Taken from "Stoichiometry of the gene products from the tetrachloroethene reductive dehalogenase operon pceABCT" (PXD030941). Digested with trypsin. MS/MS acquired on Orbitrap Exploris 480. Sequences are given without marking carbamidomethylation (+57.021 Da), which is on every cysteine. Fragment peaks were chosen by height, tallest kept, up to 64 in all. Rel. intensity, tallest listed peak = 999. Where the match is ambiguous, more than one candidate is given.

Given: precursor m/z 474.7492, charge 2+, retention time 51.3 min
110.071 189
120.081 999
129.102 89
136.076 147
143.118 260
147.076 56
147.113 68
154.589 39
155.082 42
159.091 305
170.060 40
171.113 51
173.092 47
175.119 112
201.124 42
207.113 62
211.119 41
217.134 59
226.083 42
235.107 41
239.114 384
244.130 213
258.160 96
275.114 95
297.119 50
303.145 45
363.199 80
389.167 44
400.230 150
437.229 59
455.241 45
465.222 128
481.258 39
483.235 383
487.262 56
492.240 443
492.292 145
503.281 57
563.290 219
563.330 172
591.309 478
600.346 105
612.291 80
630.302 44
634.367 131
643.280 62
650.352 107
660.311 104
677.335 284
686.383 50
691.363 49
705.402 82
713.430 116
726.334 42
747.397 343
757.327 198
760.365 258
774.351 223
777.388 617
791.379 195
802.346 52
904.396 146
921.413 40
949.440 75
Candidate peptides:
1) ENAAAGIFR | firm
Calculated monoisotopic mass: 947.4825 Da; Error: +1.4 ppm; Explained intensity: 18%; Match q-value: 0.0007; Neutral mass: 947.484 Da
Annotation:
110.071 189 ?
120.081 999 imm. F
129.102 89 ?
136.076 147 ?
143.118 260 ?
147.076 56 ?
147.113 68 ?
154.589 39 ?
155.082 42 ?
159.091 305 ?
170.060 40 ?
171.113 51 ?
173.092 47 ?
175.119 112 y1
201.124 42 ?
207.113 62 ?
211.119 41 ?
217.134 59 ?
226.083 42 b2-H2O
235.107 41 ?
239.114 384 ?
244.130 213 ?
258.160 96 ?
275.114 95 ?
297.119 50 b3-H2O
303.145 45 ?
363.199 80 ?
389.167 44 ?
400.230 150 ?
437.229 59 ?
455.241 45 ?
465.222 128 ?
481.258 39 ?
483.235 383 ?
487.262 56 ?
492.240 443 ?
492.292 145 y4
503.281 57 ?
563.290 219 ?
563.330 172 y5
591.309 478 ?
600.346 105 ?
612.291 80 ?
630.302 44 ?
634.367 131 y6
643.280 62 ?
650.352 107 ?
660.311 104 ?
677.335 284 ?
686.383 50 ?
691.363 49 ?
705.402 82 y7
713.430 116 ?
726.334 42 ?
747.397 343 ?
757.327 198 ?
760.365 258 ?
774.351 223 ?
777.388 617 ?
791.379 195 ?
802.346 52 ?
904.396 146 ?
921.413 40 ?
949.440 75 ?